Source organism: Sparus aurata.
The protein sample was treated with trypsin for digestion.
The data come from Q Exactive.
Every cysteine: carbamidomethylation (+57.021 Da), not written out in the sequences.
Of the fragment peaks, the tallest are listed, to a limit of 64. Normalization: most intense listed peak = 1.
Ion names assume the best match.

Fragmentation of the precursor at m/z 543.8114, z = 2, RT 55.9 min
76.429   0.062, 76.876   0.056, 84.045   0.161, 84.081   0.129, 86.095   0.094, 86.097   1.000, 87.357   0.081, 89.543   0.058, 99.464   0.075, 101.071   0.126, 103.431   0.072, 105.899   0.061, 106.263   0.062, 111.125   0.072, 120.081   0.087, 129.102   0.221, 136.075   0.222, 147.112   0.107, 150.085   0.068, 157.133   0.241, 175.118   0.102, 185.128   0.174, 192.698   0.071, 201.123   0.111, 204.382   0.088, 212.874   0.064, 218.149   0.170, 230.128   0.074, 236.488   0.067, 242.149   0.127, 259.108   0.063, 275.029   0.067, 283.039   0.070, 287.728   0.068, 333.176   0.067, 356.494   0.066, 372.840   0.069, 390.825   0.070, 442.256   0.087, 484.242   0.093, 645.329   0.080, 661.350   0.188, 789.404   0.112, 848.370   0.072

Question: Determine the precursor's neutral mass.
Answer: 1085.608 Da, obtained as 2 × (m/z − 1.00728).

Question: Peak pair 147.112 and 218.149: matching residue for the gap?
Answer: They sit 71.037 apart, and that matches alanine (A) (residue mass 71.037).

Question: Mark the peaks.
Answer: y1 at 147.112, y2 at 218.149, y3 at 333.176, y6 at 661.350, y7 at 789.404, b2 at 185.128, y1-H2O at 129.102, y2-NH3 at 201.123, a2 at 157.133, int. IQ at 242.149, imm(Q-NH3) at 84.045, imm(K-NH3) at 84.081, imm(L/I) at 86.097, imm(Q) at 101.071

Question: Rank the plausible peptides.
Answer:
1. ALIQSLQDAK, probability 0.99

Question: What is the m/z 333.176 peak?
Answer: The signal at m/z 333.176 is annotated y3: the last 3 residues (DAK), charge 1+.

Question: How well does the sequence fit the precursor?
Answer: Error +0.2 ppm vs. calculated m/z 543.8113.

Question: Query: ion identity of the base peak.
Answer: It is imm(L/I) at m/z 86.097: the immonium ion of leucine or isoleucine.